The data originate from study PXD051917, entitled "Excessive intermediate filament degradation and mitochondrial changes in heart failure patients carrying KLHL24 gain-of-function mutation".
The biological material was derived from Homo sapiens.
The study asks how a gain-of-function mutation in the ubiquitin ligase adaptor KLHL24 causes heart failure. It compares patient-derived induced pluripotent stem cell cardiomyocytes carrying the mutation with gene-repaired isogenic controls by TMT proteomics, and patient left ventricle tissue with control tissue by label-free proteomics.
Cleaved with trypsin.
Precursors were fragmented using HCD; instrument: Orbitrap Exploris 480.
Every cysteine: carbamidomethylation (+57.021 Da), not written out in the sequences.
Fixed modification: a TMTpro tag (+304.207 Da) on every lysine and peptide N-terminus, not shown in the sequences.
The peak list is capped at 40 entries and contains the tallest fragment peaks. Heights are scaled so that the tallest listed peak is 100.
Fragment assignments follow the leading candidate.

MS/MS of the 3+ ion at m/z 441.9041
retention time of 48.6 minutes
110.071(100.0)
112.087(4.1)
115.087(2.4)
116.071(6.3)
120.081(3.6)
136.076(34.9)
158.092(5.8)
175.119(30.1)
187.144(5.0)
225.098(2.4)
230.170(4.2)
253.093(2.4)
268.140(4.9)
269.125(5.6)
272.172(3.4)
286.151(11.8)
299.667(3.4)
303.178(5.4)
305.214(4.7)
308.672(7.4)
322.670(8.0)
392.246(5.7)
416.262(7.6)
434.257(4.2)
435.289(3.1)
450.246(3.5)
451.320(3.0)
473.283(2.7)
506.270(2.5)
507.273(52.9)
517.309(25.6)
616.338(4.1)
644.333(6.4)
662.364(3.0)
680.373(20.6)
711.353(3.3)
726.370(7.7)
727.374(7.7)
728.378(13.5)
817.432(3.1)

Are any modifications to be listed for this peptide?
None.

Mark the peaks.
175.119: y1 +R
303.178: y2 +Q
416.262: y3 +I
517.309: y4 +T
680.373: y5 +Y
817.432: y6 +H
392.246: b1 +S
507.273: b2 +D
644.333: b3 +H
322.670: b3++
158.092: y1-NH3
286.151: y2-NH3
662.364: y5-H2O
616.338: a3
225.098: int(DH-CO)
253.093: int(DH)
110.071: immonium H
112.087: immonium R-NH3
136.076: immonium Y
305.214: cleaved tag

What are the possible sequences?
1) SDHYTIQR (near certain)

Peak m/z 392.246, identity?
m/z 392.246: b1, the first residue (S), charge 1+.

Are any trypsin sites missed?
Zero.